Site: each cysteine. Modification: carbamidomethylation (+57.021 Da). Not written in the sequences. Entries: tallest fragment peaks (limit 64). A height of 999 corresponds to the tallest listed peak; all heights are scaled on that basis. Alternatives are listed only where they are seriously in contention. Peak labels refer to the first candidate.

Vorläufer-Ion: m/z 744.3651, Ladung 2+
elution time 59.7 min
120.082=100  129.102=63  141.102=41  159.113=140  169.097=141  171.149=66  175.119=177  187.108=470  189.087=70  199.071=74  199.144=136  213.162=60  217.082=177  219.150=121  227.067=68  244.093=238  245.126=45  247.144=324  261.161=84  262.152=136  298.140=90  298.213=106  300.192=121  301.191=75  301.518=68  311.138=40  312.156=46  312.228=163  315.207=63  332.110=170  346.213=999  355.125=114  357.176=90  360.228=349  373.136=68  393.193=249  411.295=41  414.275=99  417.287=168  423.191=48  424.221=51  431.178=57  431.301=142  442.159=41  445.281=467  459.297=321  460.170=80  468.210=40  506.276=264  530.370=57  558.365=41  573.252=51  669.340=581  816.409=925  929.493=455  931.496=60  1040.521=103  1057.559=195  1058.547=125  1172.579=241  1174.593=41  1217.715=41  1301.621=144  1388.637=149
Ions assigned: 816.409 y6+, 669.340 y5+, 187.108 b2+, 929.493 y7+, 506.276 y4+, 393.193 y3+, 1172.579 y9+, 244.093 DQ internal, 1057.559 y8+, 175.119 y1+, 217.082 SE internal, 332.110 SED internal, 1301.621 y10+, 169.097 b2-H2O+, 159.113 a2+, 262.152 y2+, 355.125 EDQ-H2O internal, 1040.521 y8-NH3+, 120.082 imm(F), 357.176 DQL internal, 298.140 b3-H2O+, 261.161 LF internal, 460.170 SEDQ internal, 199.071 SE-H2O internal, 189.087 SE-CO internal, 373.136 EDQ internal, 431.178 b4+, 424.221 LFY internal, 245.126 y2-NH3+, 311.138 FY internal
Call: VSEDQLFYLMSR
Confidence: firm
Chemical formula: C66H102N16O21S; Calculated monoisotopic mass: 1486.7126 Da; Mass error: +2.0 ppm; Matched intensity: 55%; Cleavages seen: 10 of 11; Protein match: Fe-S cluster assembly protein SufB (sufB, A0ABY6I3C7); Position in protein: 418-429; Measured neutral mass: 1486.716 Da

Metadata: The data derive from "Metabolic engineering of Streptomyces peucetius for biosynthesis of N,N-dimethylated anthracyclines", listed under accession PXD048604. This one is from Streptomyces peucetius subsp. caesius. The protease here was trypsin. How were the spectra acquired? On Q Exactive HF, using HCD.